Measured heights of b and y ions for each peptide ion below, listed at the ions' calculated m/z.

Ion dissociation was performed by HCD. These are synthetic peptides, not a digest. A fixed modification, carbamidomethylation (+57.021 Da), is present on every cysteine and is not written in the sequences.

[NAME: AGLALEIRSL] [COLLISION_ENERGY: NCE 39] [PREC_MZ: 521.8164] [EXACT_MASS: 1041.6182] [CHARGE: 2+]
129.0659,7.6 [b2]
132.1019,2.9 [y1]
219.1339,5.6 [y2]
242.1499,100.0 [b3]
313.1870,21.8 [b4]
365.7265,1.4 [y6++]
375.2350,26.2 [y3]
426.2711,1.3 [b5]
456.2691,1.6 [b9++]
488.3191,91.4 [y4]
617.3617,92.7 [y5]
730.4457,93.8 [y6]
801.4828,91.1 [y7]
824.4988,1.2 [b8]
911.5309,0.4 [b9]
914.5670,4.7 [y8]
971.5884,6.2 [y9]
//

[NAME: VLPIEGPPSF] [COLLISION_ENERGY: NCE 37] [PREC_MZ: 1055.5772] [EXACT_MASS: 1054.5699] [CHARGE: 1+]
166.0863,2.3 [y1]
213.1598,9.9 [b2]
253.1183,10.5 [y2]
310.2125,5.2 [b3]
350.1711,48.4 [y3]
423.2966,0.2 [b4]
447.2238,100.0 [y4]
504.2453,6.6 [y5]
609.3607,0.2 [b6]
633.2878,0.8 [y6]
746.3719,0.2 [y7]
843.4247,1.9 [y8]
956.5088,0.1 [y9]
//

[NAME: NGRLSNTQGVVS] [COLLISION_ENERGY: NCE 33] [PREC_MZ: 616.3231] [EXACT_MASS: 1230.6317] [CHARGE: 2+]
106.0499,8.4 [y1]
205.1183,64.3 [y2]
328.1728,5.2 [b3]
372.1934,9.1 [b7++]
436.2227,12.3 [b8++]
441.2568,7.2 [b4]
464.7334,73.5 [b9++]
514.2676,7.0 [b10++]
528.2889,8.4 [b5]
642.3318,14.3 [b6]
743.3795,19.0 [b7]
871.4380,30.4 [b8]
928.4595,100.0 [b9]
1027.5280,93.9 [b10]
//

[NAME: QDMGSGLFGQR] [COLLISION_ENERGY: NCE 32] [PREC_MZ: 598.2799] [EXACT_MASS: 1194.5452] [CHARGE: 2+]
175.1190,18.4 [y1]
244.0928,36.1 [b2]
303.1775,3.7 [y2]
360.1990,43.2 [y3]
375.1333,9.1 [b3]
382.7061,0.9 [y7++]
476.7371,0.9 [y9++]
507.2674,65.8 [y4]
620.3515,19.9 [y5]
677.3729,70.8 [y6]
764.4050,45.0 [y7]
821.4265,100.0 [y8]
952.4669,70.8 [y9]
1021.4407,1.1 [b10]
1067.4939,21.8 [y10]
//

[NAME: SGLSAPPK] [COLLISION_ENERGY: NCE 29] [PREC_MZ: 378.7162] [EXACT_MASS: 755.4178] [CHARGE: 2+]
145.0608,11.6 [b2]
147.1128,6.0 [y1]
244.1656,17.8 [y2]
258.1448,4.5 [b3]
306.6894,1.9 [y6++]
341.2183,100.0 [y3]
345.1768,1.8 [b4]
412.2554,14.3 [y4]
416.2140,1.4 [b5]
499.2875,39.4 [y5]
610.3195,0.7 [b7]
612.3715,10.6 [y6]
669.3930,9.6 [y7]
//

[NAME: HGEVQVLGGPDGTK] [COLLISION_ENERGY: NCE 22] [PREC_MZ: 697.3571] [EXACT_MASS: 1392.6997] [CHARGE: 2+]
147.1128,20.5 [y1]
195.0876,77.6 [b2]
248.1605,6.5 [y2]
305.1819,94.7 [y3]
324.1302,51.3 [b3]
423.1987,66.2 [b4]
517.2617,15.6 [y5]
551.2573,41.2 [b5]
574.2831,33.1 [y6]
628.8277,11.1 [y13++]
631.3046,100.0 [y7]
650.3256,80.7 [b6]
744.3887,76.6 [y8]
763.4097,88.2 [b7]
820.4312,32.1 [b8]
843.4570,38.1 [y9]
877.4526,14.1 [b9]
971.5156,53.5 [y10]
1070.5841,65.4 [y11]
1089.5323,71.7 [b11]
1199.6266,63.3 [y12]
1247.6014,15.2 [b13]
1256.6481,82.9 [y13]
//

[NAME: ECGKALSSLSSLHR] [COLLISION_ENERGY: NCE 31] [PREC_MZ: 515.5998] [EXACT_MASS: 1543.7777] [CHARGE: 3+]
156.5926,1.4 [y2++]
175.1190,14.1 [y1]
213.1346,2.1 [y3++]
256.6506,6.1 [y4++]
290.0805,4.4 [b2]
300.1666,19.0 [y5++]
312.1779,13.6 [y2]
356.7086,6.6 [y6++]
400.2247,3.9 [y7++]
417.1947,2.4 [b8++]
425.2619,14.5 [y3]
443.7407,3.9 [y8++]
473.7368,1.0 [b9++]
512.2939,39.5 [y4]
535.8013,4.0 [y10++]
546.2341,1.8 [b5]
599.3260,100.0 [y5]
617.3108,1.2 [b12++]
628.3595,14.1 [y12++]
659.3181,2.8 [b6]
685.8403,1.0 [b13++]
708.3748,5.9 [y13++]
712.4100,12.0 [y6]
746.3502,1.3 [b7]
799.4421,8.4 [y7]
833.3822,8.9 [b8]
886.4741,8.7 [y8]
946.4662,1.2 [b9]
999.5582,1.7 [y9]
1070.5953,2.4 [y10]
//

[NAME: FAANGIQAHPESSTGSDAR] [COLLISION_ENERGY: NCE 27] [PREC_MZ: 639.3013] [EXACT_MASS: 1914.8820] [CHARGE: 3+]
175.1190,1.6 [y1]
219.1128,52.7 [b2]
246.1561,20.9 [y2]
290.1499,12.6 [b3]
404.1928,3.8 [b4]
448.2150,0.8 [y4]
461.2143,1.3 [b5]
503.7254,6.8 [y10++]
505.2365,2.3 [y5]
572.2549,6.2 [y11++]
606.2842,1.7 [y6]
607.7734,8.2 [y12++]
671.8027,24.6 [y13++]
728.3448,15.4 [y14++]
756.8555,46.2 [y15++]
780.3483,3.4 [y8]
813.8770,51.5 [y16++]
849.3955,100.0 [y17++]
884.9141,27.4 [y18++]
909.3908,1.6 [y9]
1006.4436,21.9 [y10]
1143.5026,3.9 [y11]
1214.5397,2.0 [y12]
1342.5981,1.0 [y13]
//

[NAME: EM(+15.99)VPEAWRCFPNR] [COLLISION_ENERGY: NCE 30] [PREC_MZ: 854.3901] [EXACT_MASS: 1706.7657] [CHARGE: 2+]
175.1190,100.0 [y1]
277.0853,86.3 [b2]
376.1537,29.6 [b3]
386.2146,40.0 [y3]
553.7693,90.7 [y8++]
666.8170,96.6 [y10++]
693.3137,30.9 [y5]
789.8688,89.1 [y12++]
1332.6266,27.7 [y10]
//

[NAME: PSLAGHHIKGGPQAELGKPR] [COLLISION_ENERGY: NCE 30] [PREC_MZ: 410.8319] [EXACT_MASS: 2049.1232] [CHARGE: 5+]
136.5895,4.6 [y2++]
175.1190,26.6 [y1]
185.0921,17.7 [b2]
200.6370,2.3 [y3++]
229.1477,6.7 [y4++]
272.1717,100.0 [y2]
282.1505,5.8 [b6++]
285.6897,19.9 [y5++]
298.1761,4.3 [b3]
332.5259,10.8 [y9+++]
350.2110,2.5 [y6++]
350.6799,8.3 [b7++]
369.2133,2.6 [b4]
385.7296,9.5 [y7++]
400.2667,12.6 [y3]
413.2386,2.9 [y12+++]
427.5668,3.9 [b13+++]
449.7589,4.3 [y8++]
451.2458,8.3 [b14+++]
457.2881,98.1 [y4]
494.2600,9.8 [b15+++]
496.6196,13.9 [y14+++]
498.2853,12.3 [y9++]
526.7960,3.6 [y10++]
528.2909,9.7 [b11++]
542.3058,12.0 [y15+++]
555.3067,19.2 [y11++]
561.3130,18.2 [y16+++]
563.2936,11.0 [b6]
570.3722,47.8 [y5]
584.9921,71.7 [y17+++]
619.3542,21.2 [y12++]
622.6868,4.5 [y18+++]
640.8466,4.2 [b13++]
675.8962,8.5 [y13++]
676.3651,11.9 [b14++]
699.4148,19.7 [y6]
740.8864,6.2 [b15++]
744.4257,19.8 [y14++]
770.4519,20.1 [y7]
813.4366,3.6 [b8]
898.5105,4.6 [y8]
//

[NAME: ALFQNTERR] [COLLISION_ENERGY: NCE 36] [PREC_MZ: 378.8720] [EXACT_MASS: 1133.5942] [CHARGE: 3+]
166.1137,17.0 [y2++]
175.1190,73.4 [y1]
185.1284,16.1 [b2]
281.1588,3.7 [y4++]
331.2201,17.7 [y2]
338.1803,17.8 [y5++]
402.2096,38.7 [y6++]
475.7438,100.0 [y7++]
532.2858,4.0 [y8++]
561.3104,2.6 [y4]
675.3461,13.3 [b6]
675.3533,13.3 [y5]
//

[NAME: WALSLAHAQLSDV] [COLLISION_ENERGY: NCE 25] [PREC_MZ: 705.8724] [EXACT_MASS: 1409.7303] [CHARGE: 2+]
118.0863,12.9 [y1]
233.1132,50.1 [y2]
258.1237,100.0 [b2]
320.1452,36.2 [y3]
371.2078,25.7 [b3]
433.2293,19.4 [y4]
458.2398,11.1 [b4]
489.7614,16.2 [b9++]
546.3035,18.2 [b10++]
561.2878,3.9 [y5]
571.3239,6.1 [b5]
577.3142,5.3 [y11++]
589.8195,16.8 [b11++]
632.3250,4.1 [y6]
642.3610,2.6 [b6]
647.3329,65.7 [b12++]
769.3839,11.2 [y7]
779.4199,7.0 [b7]
840.4210,18.6 [y8]
850.4570,9.0 [b8]
953.5051,14.0 [y9]
978.5156,37.5 [b9]
1040.5371,47.4 [y10]
1091.5996,44.5 [b10]
1153.6212,52.4 [y11]
1178.6317,16.7 [b11]
1224.6583,15.5 [y12]
1293.6586,10.3 [b12]
//

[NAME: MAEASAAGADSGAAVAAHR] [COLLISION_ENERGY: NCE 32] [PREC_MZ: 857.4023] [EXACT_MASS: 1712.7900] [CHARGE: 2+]
175.1190,9.4 [y1]
203.0849,19.4 [b2]
312.1779,7.1 [y2]
332.1275,24.8 [b3]
383.2150,9.5 [y3]
403.1646,10.8 [b4]
454.2521,15.9 [y4]
490.1966,5.5 [b5]
513.2598,1.7 [y11++]
541.7705,3.9 [y12++]
553.3205,8.9 [y5]
561.2337,7.3 [b6]
577.2891,3.6 [y13++]
612.8076,2.6 [y14++]
624.3576,11.2 [y6]
632.2708,4.8 [b7]
656.3237,3.4 [y15++]
689.2923,2.3 [b8]
691.8422,4.6 [y16++]
695.3947,4.9 [y7]
752.4162,15.3 [y8]
756.3635,3.0 [y17++]
760.3294,1.6 [b9]
791.8820,2.3 [y18++]
839.4482,37.3 [y9]
875.3564,1.8 [b10]
954.4752,34.7 [y10]
1025.5123,22.5 [y11]
1082.5337,100.0 [y12]
1153.5708,67.9 [y13]
1224.6080,31.5 [y14]
1311.6400,28.2 [y15]
1382.6771,10.7 [y16]
1511.7197,3.1 [y17]
//

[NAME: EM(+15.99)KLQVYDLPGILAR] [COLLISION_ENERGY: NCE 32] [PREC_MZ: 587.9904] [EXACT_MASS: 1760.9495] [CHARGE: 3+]
175.1190,12.7 [y1]
313.7029,40.2 [y6++]
359.2401,3.5 [y3]
370.2449,1.9 [y7++]
472.3242,3.6 [y4]
512.2444,2.2 [b8++]
529.3456,27.7 [y5]
626.3984,100.0 [y6]
646.3229,2.1 [b5]
739.4825,3.4 [y7]
854.5094,12.3 [y8]
1017.5728,6.8 [y9]
1023.4816,9.1 [b8]
//